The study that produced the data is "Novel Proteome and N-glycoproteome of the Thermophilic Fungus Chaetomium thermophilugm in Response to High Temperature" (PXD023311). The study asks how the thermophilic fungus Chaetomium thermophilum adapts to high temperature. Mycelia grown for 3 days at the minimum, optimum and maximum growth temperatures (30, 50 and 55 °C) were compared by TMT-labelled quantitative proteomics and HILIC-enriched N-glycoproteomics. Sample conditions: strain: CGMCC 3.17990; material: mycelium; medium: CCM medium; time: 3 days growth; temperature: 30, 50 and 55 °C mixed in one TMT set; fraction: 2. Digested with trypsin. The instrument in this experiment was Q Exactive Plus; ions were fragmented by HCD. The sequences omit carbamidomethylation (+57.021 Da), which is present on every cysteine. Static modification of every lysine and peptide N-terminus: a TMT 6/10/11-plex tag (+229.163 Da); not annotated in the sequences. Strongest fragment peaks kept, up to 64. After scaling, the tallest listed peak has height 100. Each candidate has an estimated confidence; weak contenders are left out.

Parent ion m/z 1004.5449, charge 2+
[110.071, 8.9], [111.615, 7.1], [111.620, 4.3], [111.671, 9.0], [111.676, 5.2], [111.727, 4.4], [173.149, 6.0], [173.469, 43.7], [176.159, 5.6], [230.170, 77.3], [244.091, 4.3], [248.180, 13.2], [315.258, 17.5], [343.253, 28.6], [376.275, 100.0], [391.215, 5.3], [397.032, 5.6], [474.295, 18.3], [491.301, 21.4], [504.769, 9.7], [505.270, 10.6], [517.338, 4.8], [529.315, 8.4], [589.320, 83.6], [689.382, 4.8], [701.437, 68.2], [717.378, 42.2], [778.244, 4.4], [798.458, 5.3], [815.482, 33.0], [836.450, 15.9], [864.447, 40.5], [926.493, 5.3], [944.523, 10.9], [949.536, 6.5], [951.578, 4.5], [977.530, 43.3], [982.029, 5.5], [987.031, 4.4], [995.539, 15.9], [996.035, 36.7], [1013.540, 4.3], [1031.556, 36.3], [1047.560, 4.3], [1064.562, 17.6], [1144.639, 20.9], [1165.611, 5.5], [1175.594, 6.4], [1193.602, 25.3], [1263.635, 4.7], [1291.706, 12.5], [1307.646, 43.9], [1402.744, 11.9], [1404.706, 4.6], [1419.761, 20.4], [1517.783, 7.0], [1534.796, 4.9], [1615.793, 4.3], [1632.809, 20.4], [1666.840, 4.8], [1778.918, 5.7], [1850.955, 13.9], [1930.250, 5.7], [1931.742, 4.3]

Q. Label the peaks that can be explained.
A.
376.275 → y1 +K
491.301 → y2 +D
701.437 → y4 +PL
815.482 → y5 +N
944.523 → y6 +E
1031.556 → y7 +S
1144.639 → y8 +L
1291.706 → y9 +F
1419.761 → y10 +Q
1534.796 → y11 +D
343.253 → b1 +L
474.295 → b2 +M
589.320 → b3 +D
717.378 → b4 +Q
864.447 → b5 +F
977.530 → b6 +L
1064.562 → b7 +S
1193.602 → b8 +E
1307.646 → b9 +N
1404.706 → b10 +P
1517.783 → b11 +L
1632.809 → b12 +D
798.458 → y5-NH3
1013.540 → y7-H2O
1402.744 → y10-NH3
1175.594 → b8-H2O
1615.793 → b12-NH3
315.258 → a1
689.382 → a4
836.450 → a5
949.536 → a6
1165.611 → a8
995.539 → precursor-H2O++
996.035 → precursor-NH3++
244.091 → internal DQ
230.170 → tag ion

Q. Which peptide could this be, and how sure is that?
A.
1. LMDQFLSENPLDK (99%)

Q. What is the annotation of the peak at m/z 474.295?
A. The identity of the m/z 474.295 peak is b2: the first 2 residues (LM), charge 1+.